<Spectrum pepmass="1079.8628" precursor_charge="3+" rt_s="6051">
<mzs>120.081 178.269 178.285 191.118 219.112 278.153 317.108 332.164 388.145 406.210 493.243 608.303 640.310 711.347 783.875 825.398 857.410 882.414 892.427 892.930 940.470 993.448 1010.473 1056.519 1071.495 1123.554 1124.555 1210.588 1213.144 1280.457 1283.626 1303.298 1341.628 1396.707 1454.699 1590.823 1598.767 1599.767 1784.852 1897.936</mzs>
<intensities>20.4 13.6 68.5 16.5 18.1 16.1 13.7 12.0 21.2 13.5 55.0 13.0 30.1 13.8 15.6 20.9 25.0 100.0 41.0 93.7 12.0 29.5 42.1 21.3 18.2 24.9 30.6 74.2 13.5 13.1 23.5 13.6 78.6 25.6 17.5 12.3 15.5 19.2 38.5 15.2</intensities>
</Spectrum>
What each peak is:
y8 882.414
y12 1341.628
y11 1210.588
y4 493.243
y9 1010.473
b17^2 892.427
y10 iso1 1124.555
y5 640.310
y9-NH3 993.448
b13 1396.707
y10 1123.554
b12 1283.626
SDNA internal 388.145
y7 825.398
imm F 120.081
b15 iso1 1599.767
b2 219.112
y13 1454.699
a2 191.118
y2 278.153
b15 1598.767
y6 711.347
SDN internal 317.108
y3 406.210
IMS internal 332.164
Possible peptides:
  AFTGLDALEHLDLSDNAIMSLQGNAFSQMK (confidence 90%)
Modified residues: none | Theoretical neutral mass: 3236.5482 Da | Backbone bonds with an ion: 16 of 29 | Protein: Leucine-rich repeats and immunoglobulin-like domains protein 3 (LRIG3, Q6UXM1) | Protein positions: 405-434 | Measured neutral mass: 3236.567 Da | Residues the ladder does not order: A1-F2, T3-D12, S14-D15, N16-A17, M29-K30

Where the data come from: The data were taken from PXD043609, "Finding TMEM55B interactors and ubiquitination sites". Species of origin: Homo sapiens. The sample: strain: U2OS; material: cells; genotype: overexpression of TMEM55B-GFP; extract: GFP immunoprecipitation, gel bands. The digest was prepared with trypsin. How were the spectra acquired? On Orbitrap Fusion Lumos, using HCD.